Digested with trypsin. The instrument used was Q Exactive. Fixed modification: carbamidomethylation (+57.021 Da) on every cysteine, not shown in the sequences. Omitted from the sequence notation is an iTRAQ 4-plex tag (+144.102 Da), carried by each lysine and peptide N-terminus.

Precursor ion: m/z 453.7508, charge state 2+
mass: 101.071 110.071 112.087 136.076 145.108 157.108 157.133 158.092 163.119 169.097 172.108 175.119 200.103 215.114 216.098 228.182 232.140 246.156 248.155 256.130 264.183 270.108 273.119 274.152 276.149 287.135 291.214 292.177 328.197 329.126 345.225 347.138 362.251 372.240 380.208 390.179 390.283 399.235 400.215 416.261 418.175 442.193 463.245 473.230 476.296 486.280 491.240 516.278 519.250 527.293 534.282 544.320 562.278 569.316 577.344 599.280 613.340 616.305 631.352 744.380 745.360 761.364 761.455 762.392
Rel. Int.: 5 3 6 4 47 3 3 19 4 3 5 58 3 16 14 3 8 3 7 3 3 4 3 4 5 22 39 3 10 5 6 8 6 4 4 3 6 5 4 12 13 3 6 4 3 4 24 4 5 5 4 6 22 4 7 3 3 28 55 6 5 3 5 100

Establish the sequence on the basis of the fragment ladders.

From precursor m/z 453.7508 and charge 2+, the neutral mass comes to 905.487 Da.

Take water plus a proton (19.018) as the start and read the y series from the C-terminus:
y1 175.119: +156.101 = R
y2 232.140: +57.021 = G
y3 345.225: +113.085 = L/I
y4 416.261: +71.036 = A
y5 544.320: +128.059 = Q
y6 631.352: +87.032 = S
Step from the final y ion to the whole peptide (MH+): 275.14 = M with the terminal +144.10

From the N-terminus, the b series, with one proton (1.007) as its origin:
b1 276.149: +275.142 = M with the terminal +144.10
b3 491.240: +215.091 = a gap that may be N + T, or Q + S (this step gives no order)
b4 562.278: +71.038 = A
From the last b ion to the whole peptide (MH+ - H2O): 326.21 = a gap, not read here

The matched peptide reads MSQALGR and has a calculated mass of 905.487 Da. Telling L from I takes more than these masses.

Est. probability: 0.99
Labelled peaks:
- imm(Q), 101.071
- imm(R-17), 112.087
- intact tag, 145.108
- y1-18, 157.108
- y1-17, 158.092
- y1, 175.119
- y2-17, 215.114
- y2, 232.140
- a1, 248.155
- b1, 276.149
- int. SQA, 287.135
- y3-17, 328.197
- y3, 345.225
- y4-17, 399.235
- y4, 416.261
- a3, 463.245
- b3-18, 473.230
- b3, 491.240
- y5-17, 527.293
- a4, 534.282
- y5, 544.320
- b4, 562.278
- y6-18, 613.340
- y6, 631.352